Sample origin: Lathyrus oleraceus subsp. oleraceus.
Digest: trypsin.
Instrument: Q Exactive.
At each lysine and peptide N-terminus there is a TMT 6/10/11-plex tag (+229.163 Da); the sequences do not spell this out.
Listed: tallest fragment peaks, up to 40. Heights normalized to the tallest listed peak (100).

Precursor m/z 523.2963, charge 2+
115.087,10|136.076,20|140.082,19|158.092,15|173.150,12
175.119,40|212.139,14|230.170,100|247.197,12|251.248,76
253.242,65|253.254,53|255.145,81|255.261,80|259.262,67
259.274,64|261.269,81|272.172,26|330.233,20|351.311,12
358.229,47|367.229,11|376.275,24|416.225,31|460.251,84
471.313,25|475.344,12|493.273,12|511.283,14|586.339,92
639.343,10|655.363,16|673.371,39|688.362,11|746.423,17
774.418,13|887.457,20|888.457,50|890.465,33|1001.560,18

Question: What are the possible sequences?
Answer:
1. QLDSTPR, 99%

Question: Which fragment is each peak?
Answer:
230.170  whole tag
586.339  b(3)
460.251  y(4)
255.145  y(2)-NH3
358.229  b(1)
175.119  y(1)
673.371  b(4)
272.172  y(2)
471.313  b(2)
330.233  a(1)
746.423  a(5)
655.363  b(4)-H2O
158.092  y(1)-NH3
774.418  b(5)
688.362  y(6)